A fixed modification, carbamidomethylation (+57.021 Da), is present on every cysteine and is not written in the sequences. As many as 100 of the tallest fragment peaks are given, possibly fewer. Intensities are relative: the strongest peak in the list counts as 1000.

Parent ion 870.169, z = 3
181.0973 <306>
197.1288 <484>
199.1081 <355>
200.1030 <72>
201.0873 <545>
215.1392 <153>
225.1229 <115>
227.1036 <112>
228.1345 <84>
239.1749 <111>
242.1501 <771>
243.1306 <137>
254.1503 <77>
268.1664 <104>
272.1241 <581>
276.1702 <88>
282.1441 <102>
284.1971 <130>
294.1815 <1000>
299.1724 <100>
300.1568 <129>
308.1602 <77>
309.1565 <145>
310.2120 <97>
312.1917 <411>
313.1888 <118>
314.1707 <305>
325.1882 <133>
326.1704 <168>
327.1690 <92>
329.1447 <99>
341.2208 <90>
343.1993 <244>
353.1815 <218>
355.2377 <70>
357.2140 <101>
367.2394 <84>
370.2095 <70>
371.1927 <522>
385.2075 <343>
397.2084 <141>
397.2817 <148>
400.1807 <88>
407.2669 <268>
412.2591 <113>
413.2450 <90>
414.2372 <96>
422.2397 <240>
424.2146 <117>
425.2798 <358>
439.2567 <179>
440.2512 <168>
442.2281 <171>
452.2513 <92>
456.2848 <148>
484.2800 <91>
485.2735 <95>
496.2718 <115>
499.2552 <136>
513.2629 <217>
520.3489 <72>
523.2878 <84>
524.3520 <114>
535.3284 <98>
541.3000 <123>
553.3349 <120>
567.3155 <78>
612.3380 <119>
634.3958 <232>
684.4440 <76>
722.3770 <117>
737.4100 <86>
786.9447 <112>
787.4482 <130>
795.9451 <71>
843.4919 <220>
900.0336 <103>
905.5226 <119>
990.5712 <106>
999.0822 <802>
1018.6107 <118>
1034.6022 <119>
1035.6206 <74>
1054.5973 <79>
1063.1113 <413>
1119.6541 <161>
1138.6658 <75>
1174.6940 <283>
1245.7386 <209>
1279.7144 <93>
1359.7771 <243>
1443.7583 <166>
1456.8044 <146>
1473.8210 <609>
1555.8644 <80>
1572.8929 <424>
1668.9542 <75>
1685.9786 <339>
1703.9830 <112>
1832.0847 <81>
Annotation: 294.1815 y2; 407.2669 y3; 520.3489 y4; 634.3958 y5; 905.5226 y7; 1018.6107 y8; 1174.6940 y10; 1245.7386 y11; 1359.7771 y12; 1473.8210 y13; 737.4100 y13²⁺; 1572.8929 y14; 786.9447 y14²⁺; 1685.9786 y15; 843.4919 y15²⁺; 900.0336 y16²⁺; 999.0822 y18²⁺; 1034.6022 y19²⁺; 1063.1113 y20²⁺; 1119.6541 y21²⁺; 242.1501 b3; 371.1927 b4; 484.2800 b5; 541.3000 b6; 612.3380 b7; 1703.9830 b18; 276.1702 y2-H2O; 1456.8044 y13-NH3; 1555.8644 y14-NH3; 1668.9542 y15-NH3; 990.5712 y18-NH3²⁺; 1054.5973 y20-NH3²⁺; 353.1815 b4-H2O; 523.2878 b6-H2O; 343.1993 a4; 456.2848 a5; 181.0973 int(PT-H2O); 197.1288 int(TI-H2O); 199.1081 int(PT); 201.0873 int(AE); 215.1392 int(TI); 228.1345 int(NL); 272.1241 int(AAE); 282.1441 int(ELG-H2O); 300.1568 int(ELG); 312.1917 int(PTI); 314.1707 int(AEL); 327.1690 int(GAPT); 341.2208 int(NLL); 385.2075 int(AAEL); 425.2798 int(PTIL); 787.4482 y14²⁺ isotope
Putative IDs:
#1 VAAELGAPTILVNNAGVLRDNLLFK, probability 99%
Modified residues: none | Residues whose order the peaks leave open: V1-A3, P8-T9, G16-V17, R19-D20, F24-K25

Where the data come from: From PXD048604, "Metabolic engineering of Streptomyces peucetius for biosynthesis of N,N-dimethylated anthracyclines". Taxonomy: Streptomyces peucetius subsp. caesius. Enzyme used for proteolysis: trypsin. Tandem mass spectra were obtained on Q Exactive HF by means of HCD fragmentation.